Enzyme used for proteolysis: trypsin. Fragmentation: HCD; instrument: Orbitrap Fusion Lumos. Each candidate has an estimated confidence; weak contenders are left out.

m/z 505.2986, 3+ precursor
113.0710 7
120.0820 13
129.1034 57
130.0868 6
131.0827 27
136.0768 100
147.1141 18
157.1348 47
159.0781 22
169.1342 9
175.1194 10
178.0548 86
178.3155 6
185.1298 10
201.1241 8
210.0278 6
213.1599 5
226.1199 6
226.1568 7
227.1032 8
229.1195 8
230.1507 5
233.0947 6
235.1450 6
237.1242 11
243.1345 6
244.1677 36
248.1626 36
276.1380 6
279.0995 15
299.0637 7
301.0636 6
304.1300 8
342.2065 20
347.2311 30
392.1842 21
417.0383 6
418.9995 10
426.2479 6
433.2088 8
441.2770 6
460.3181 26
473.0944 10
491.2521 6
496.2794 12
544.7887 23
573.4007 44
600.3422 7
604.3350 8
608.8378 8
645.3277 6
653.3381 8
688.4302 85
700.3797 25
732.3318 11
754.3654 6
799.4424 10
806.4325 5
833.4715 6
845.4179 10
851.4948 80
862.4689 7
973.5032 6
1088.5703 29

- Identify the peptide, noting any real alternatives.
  {"AIIKPQ(+0.98)YVDQIPK": "good, 95%"}

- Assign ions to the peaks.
  147.1141 y1+ +K, 244.1677 y2+ +P, 600.3422 y5+ +DQI, 862.4689 y7+ +YV, 1088.5703 y9+ +PQ(+0.98), 544.7887 y9++, 608.8378 y10++ +K, 185.1298 b2+ +AI, 129.1034 y1-H2O+, 130.0868 y1-NH3+, 226.1568 y2-H2O+, 973.5032 y8-H2O+, 157.1348 a2+, 392.1842 int(Q(+0.98)YV), 136.0768 immonium Y

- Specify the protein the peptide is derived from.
  ATP-binding cassette sub-family E member 1 (ABCE1, P61221), residues 166 to 178.